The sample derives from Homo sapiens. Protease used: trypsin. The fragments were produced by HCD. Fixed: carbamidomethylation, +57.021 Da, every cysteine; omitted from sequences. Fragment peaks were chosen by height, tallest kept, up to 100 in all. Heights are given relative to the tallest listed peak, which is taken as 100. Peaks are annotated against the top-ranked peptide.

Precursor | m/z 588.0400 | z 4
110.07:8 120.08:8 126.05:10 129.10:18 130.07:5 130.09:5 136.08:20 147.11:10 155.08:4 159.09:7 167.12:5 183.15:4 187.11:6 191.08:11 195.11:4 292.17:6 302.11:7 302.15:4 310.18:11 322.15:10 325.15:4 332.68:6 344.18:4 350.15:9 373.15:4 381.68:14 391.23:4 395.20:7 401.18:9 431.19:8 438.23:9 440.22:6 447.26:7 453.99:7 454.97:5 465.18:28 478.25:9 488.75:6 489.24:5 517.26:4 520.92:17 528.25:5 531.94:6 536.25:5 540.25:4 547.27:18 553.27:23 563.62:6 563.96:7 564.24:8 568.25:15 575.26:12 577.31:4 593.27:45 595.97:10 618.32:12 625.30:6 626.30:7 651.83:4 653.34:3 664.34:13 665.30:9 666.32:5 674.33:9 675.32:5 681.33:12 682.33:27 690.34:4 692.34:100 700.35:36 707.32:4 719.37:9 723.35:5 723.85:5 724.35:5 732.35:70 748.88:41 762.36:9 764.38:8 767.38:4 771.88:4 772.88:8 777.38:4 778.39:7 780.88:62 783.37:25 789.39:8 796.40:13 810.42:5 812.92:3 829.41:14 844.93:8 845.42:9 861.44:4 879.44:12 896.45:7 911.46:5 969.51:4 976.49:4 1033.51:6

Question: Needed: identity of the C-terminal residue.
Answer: Lysine, symbol K.

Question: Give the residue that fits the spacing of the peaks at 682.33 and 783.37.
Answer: The gap amounts to 101.04; the matching residue is threonine (T) at residue mass 101.05.

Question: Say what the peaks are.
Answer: y(1) +K = 147.11, y(2) +Y = 310.18, y(5) +PM[+15.9949]Q = 682.33, y(6) +T = 783.37, y(7) +I = 896.45, y(8) +H = 1033.51, y(8) 2+ = 517.26, y(12) 2+ = 732.35, y(13) 2+ +P = 780.88, y(13) 3+ = 520.92, y(14) 2+ +P = 829.41, y(14) 3+ = 553.27, b(2) +KY = 292.17, b(3) +W = 478.25, b(4) +D = 593.27, b(5) +V = 692.34, b(6) +P = 789.39, b(6) 2+ = 395.20, y(1)-H2O = 129.10, y(1)-NH3 = 130.09, y(5)-CH4SO = 618.32, y(5)-NH3 = 665.30, y(6)-CH4SO = 719.37, y(7)-NH3 2+ = 440.22, y(8)-CH4SO = 969.51, y(12)-CH4SO 2+ = 700.35, y(12)-H2O 2+ = 723.35, y(12)-NH3 2+ = 723.85, y(13)-CH4SO 2+ = 748.88, y(13)-H2O 2+ = 771.88, b(4)-H2O = 575.26, b(5)-H2O = 674.33, a(5) = 664.34, int. PG = 155.08, int. PP-CO = 167.12, int. PP = 195.11, int. WD = 302.11, int. PGF = 302.15, int. YW-CO = 322.15, int. YW = 350.15, int. PM[+15.9949]Q = 373.15, int. VPPP = 391.23, int. WDV = 401.18, int. YWD = 465.18, int. PPGFE = 528.25, int. PGFEH = 568.25, int. PPPGFE = 625.30, int. PGFEHI = 681.33, imm(H) = 110.07, imm(F) = 120.08, imm(Y) = 136.08, imm(W) = 159.09, y(12)-NH3 2+ 13C = 724.35

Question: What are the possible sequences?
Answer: KYWDVPPPGFEHITPM[+15.9949]QYK
Probability correct: 0.99

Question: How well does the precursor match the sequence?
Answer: Computed m/z 588.0398, giving +0.4 ppm error.

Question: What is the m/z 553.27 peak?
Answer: m/z 553.27: y(14) 3+, the last 14 residues (PPPGFEHITPMQYK), charge 3+.

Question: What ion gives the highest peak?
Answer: That's b(5) at m/z 692.34, in other words the first 5 residues (KYWDV), charge 1+.

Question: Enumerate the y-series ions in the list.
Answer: y1, y2, y5, y6, y7, y8, y12, y13 and y14.